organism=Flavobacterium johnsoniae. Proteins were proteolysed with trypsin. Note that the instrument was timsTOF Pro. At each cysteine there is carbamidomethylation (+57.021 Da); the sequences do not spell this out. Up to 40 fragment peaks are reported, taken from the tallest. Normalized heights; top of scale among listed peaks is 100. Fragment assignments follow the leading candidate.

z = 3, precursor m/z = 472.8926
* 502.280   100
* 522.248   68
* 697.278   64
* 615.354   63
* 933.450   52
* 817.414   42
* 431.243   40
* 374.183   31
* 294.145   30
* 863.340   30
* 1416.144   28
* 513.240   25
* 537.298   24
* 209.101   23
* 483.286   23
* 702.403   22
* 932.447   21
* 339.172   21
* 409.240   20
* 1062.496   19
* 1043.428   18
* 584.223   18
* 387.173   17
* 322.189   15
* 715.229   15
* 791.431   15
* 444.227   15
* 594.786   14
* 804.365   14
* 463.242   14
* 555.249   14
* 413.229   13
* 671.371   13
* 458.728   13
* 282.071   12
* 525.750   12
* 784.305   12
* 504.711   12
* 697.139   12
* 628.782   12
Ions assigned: 322.189 LAH internal | 339.172 b(3)-NH3 | 413.229 y(3)-H2O | 431.243 y(3) | 502.280 y(4) | 522.248 y(9)-H2O 2+ | 615.354 y(5) | 697.278 b(6)-H2O | 702.403 y(6) | 784.305 b(7)-H2O | 817.414 y(7) | 932.447 y(8)
Peptide call: QNLEDDSLAHFK (90%)
PTMs: none | Formula: C61H93N17O22 | Monoisotopic mass: 1415.6681 Da | Precursor mass error: -8.6 ppm | Bonds covered: 6 of 11 | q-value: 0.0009 | Protein: Cytochrome P450 (Fjoh_1643, A5FJE6) | Protein positions: 333-344 | Taxon: Flavobacterium johnsoniae